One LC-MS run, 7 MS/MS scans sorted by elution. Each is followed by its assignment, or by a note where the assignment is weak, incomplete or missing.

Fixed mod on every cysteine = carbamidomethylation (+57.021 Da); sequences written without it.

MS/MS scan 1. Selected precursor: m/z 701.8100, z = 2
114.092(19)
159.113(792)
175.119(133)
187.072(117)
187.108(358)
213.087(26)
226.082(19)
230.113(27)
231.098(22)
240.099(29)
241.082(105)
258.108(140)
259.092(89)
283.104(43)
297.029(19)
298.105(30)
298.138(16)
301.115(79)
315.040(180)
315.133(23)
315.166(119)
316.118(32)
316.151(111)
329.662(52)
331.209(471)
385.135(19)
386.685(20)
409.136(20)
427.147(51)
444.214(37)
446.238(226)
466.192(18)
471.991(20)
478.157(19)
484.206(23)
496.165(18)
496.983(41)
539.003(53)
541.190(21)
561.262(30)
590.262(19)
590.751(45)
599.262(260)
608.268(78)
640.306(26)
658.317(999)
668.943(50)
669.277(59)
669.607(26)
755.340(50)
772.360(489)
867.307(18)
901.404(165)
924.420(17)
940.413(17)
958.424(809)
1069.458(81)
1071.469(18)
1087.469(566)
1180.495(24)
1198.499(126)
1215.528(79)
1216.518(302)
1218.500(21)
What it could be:
* SVQEGENPDDGVR via the M+1 peak	likely
* SVQ[+0.9840]EGENPDDGVR	unlikely
Either deamidation, or the instrument picked a heavier isotope.
Protein: RNA-binding protein 34 (RBM34, P42696)
Ions assigned (top candidate):
- 159.113: a2
- 175.119: y1
- 187.072: int EG
- 187.108: b2
- 213.087: int PD
- 230.113: int QE-CO
- 240.099: int QE-H2O
- 258.108: int QE
- 283.104: int GEN-H2O
- 298.138: b3-NH3
- 301.115: int GEN
- 315.133: int QEG
- 315.166: b3
- 329.662: y6++
- 331.209: y3
- 385.135: int PDDG
- 386.685: y7++
- 444.214: b4
- 446.238: y4
- 484.206: b5-NH3
- 561.262: y5
- 599.262: y11-H2O++
- 608.268: y11++
- 640.306: y6-H2O
- 658.317: y6
- 755.340: y7-NH3
- 772.360: y7
- 901.404: y8
- 940.413: y9-H2O
- 958.424: y9
- 1069.458: y10-H2O
- 1087.469: y10
- 1198.499: y11-NH3
- 1215.528: y11

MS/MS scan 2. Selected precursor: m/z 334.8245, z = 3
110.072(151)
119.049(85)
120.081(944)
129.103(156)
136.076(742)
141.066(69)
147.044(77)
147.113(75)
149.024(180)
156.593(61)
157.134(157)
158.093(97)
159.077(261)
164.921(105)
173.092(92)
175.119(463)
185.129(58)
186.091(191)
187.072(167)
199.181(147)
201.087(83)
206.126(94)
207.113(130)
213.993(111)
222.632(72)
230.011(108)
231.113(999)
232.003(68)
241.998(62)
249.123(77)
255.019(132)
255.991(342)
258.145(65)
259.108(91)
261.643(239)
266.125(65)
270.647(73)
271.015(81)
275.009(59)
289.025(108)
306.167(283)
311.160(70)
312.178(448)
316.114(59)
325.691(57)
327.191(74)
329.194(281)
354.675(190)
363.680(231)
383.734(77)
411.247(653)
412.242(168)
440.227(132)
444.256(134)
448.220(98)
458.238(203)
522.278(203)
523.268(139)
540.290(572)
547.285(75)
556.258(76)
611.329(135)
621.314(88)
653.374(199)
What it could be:
* EFN[+0.9840]AEVHR	confident
Calculated monoisotopic mass: 1001.4567 Da
Intensity explained: 48%
Protein: Large ribosomal subunit protein uL18 (RPL5, P46777)
Ions assigned:
- 110.072: immonium H
- 120.081: immonium F
- 156.593: y2++
- 158.093: y1-NH3
- 159.077: int N[+0.9840]A-CO
- 173.092: int AE-CO
- 175.119: y1
- 187.072: int N[+0.9840]A
- 201.087: int AE
- 206.126: y3++
- 249.123: a2
- 259.108: b2-H2O
- 261.643: y4-H2O++
- 270.647: y4++
- 306.167: y5++
- 312.178: y2
- 316.114: int N[+0.9840]AE
- 354.675: y6-H2O++
- 363.680: y6++
- 411.247: y3
- 522.278: y4-H2O
- 523.268: y4-NH3
- 540.290: y4
- 611.329: y5

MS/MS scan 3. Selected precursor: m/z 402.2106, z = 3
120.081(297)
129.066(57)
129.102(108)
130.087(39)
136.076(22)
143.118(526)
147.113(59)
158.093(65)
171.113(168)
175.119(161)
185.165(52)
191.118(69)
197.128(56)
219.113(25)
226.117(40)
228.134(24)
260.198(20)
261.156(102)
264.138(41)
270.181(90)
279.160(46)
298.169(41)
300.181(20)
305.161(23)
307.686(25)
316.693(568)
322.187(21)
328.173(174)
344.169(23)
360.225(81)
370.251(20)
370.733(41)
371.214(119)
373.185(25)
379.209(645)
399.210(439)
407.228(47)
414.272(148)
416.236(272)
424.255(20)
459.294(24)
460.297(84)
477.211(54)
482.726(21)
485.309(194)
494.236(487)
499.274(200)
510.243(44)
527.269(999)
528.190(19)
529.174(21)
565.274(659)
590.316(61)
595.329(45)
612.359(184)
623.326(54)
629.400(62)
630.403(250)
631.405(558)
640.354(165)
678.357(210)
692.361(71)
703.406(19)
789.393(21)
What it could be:
* RNGAQIADGFR	confident
Calculated monoisotopic mass: 1203.6109 Da
Intensity explained: 55%
Protein: RNA-binding protein 34 (RBM34, P42696)
Ions assigned:
- 120.081: immonium F
- 129.066: int GA
- 158.093: y1-NH3
- 175.119: y1
- 264.138: b5++
- 300.181: a3
- 305.161: y2-NH3
- 322.187: y2
- 328.173: b3
- 371.214: a4
- 379.209: y3
- 399.210: b4
- 477.211: y4-NH3
- 494.236: y4
- 499.274: a5
- 510.243: b5-NH3
- 527.269: b5
- 565.274: y5
- 612.359: a6
- 623.326: b6-NH3
- 640.354: b6
- 678.357: y6
- 789.393: y7-NH3

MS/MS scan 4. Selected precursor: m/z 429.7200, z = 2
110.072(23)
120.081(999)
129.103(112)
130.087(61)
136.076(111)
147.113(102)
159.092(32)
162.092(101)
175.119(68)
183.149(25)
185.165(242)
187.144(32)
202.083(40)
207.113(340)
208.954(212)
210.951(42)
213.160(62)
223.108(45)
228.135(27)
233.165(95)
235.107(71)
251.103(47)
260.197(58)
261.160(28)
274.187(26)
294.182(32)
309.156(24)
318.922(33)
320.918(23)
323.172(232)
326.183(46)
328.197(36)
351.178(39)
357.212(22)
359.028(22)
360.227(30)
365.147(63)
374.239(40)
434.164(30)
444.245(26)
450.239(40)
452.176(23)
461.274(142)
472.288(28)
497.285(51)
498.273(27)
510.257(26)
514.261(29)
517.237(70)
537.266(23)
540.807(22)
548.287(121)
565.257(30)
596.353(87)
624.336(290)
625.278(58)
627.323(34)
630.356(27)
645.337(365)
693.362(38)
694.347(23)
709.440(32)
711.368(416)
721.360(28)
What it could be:
* FSYSNLK	confident
Calculated monoisotopic mass: 857.4283 Da
Intensity explained: 54%
Protein: Centromere protein L (CENPL, Q8N0S6)
Ions assigned:
- 120.081: immonium F
- 129.103: y1-H2O
- 130.087: y1-NH3
- 136.076: immonium Y
- 147.113: y1
- 202.083: int SN
- 207.113: a2
- 223.108: int SY-CO
- 228.135: int NL
- 235.107: b2
- 251.103: int SY
- 260.197: y2
- 357.212: y3-NH3
- 365.147: int YSN
- 374.239: y3
- 444.245: y4-NH3
- 452.176: int SYSN
- 461.274: y4
- 624.336: y5
- 693.362: y6-H2O
- 694.347: y6-NH3
- 711.368: y6

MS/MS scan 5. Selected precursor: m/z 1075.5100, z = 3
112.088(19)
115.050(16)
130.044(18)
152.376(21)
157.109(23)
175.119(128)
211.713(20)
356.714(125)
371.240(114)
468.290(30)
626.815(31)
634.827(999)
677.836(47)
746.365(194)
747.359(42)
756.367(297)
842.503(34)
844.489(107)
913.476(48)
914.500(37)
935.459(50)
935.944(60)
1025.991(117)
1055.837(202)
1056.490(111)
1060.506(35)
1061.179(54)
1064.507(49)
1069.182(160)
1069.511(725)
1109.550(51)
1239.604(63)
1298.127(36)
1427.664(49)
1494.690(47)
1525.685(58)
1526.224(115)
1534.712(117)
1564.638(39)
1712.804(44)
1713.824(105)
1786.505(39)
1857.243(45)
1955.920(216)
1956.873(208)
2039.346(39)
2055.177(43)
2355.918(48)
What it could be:
* RPQYSNPPVQ[+0.9840]GEVMEGADNQGAGEQGRPVR	possible
* RPQ[+0.9840]YSNPPVQGEVMEGADNQGAGEQGRPVR	unlikely
* RPQYSN[+0.9840]PPVQGEVMEGADNQGAGEQGRPVR	unlikely
* RPQYSNPPVQGEVMEGADNQGAGEQGRPVR via the M+1 peak	unlikely
Protein: Y-box-binding protein 1 (YBX1, P67809)
Ions assigned (top candidate):
- 112.088: immonium R-NH3
- 157.109: y1-H2O
- 175.119: y1
- 356.714: y6++
- 371.240: y3
- 634.827: y12++
- 677.836: b12++
- 746.365: b6
- 747.359: y15-H2O++
- 756.367: y15++
- 935.944: y18++
- 1069.511: precursor-H2O+++
- 1427.664: b27++
- 1494.690: y15-NH3
- 1525.685: b29++
- 1526.224: y29-NH3++
- 1534.712: y29++
- 1713.824: b15
- 1956.873: b18

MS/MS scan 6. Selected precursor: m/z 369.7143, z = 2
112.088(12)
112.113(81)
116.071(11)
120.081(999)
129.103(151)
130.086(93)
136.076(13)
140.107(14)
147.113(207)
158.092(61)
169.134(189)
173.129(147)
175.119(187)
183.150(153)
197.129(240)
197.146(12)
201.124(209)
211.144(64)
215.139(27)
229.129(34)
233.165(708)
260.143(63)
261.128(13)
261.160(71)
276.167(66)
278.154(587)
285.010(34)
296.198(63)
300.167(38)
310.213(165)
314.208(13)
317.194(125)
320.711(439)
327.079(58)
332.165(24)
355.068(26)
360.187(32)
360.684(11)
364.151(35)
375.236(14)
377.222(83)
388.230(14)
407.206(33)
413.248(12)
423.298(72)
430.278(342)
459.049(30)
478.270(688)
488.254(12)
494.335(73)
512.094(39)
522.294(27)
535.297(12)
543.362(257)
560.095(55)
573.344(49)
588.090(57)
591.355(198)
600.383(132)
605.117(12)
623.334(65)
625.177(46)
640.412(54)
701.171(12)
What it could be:
* FITVMK	confident
Calculated monoisotopic mass: 737.4146 Da
Intensity explained: 59%
Protein: Ribosome biogenesis protein BMS1 homolog (BMS1, Q14692)
Ions assigned:
- 120.081: immonium F
- 129.103: y1-H2O
- 130.086: y1-NH3
- 147.113: y1
- 173.129: int TV-CO
- 197.129: int IT-H2O
- 201.124: int TV
- 215.139: int IT
- 233.165: a2
- 260.143: y2-H2O
- 261.128: y2-NH3
- 261.160: b2
- 278.154: y2
- 296.198: int ITV-H2O
- 314.208: int ITV
- 332.165: int TVM
- 377.222: y3
- 478.270: y4
- 573.344: y5-H2O
- 591.355: y5

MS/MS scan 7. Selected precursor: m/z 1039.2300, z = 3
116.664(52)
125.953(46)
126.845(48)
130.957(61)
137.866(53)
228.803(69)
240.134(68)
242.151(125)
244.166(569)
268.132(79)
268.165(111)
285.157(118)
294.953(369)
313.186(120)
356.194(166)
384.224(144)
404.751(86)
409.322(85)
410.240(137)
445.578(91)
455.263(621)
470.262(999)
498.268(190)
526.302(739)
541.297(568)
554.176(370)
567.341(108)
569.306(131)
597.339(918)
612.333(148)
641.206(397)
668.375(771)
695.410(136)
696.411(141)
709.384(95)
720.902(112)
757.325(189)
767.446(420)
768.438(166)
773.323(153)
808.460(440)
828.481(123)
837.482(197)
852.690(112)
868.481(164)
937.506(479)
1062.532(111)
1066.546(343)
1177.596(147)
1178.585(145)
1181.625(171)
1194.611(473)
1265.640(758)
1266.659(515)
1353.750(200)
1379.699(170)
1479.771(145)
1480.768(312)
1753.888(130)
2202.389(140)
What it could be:
* AVAAAAAAAVTPAAIAAATTTLAQEEPVAAPEPK via the M+1 peak	probable
Calculated monoisotopic mass: 3113.6608 Da
Intensity explained: 64%
Protein: Serine/arginine repetitive matrix protein 1 (SRRM1, Q8IYB3)
Ions assigned:
- 240.134: int PAA
- 242.151: b3
- 244.166: y2
- 268.165: int PVA
- 285.157: int AAAA
- 313.186: b4
- 384.224: b5
- 455.263: b6
- 470.262: y4
- 526.302: b7
- 541.297: y5
- 597.339: b8
- 612.333: y6
- 668.375: b9
- 767.446: b10
- 808.460: y8
- 868.481: b11
- 937.506: y9
- 1066.546: y10
- 1177.596: y11-NH3
- 1194.611: y11
- 1265.640: y12
- 1479.771: y14
- 1480.768: y14 iso1

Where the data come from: Biological source: Homo sapiens. Digestion of the proteins employed trypsin. Spectra were acquired by HCD fragmentation.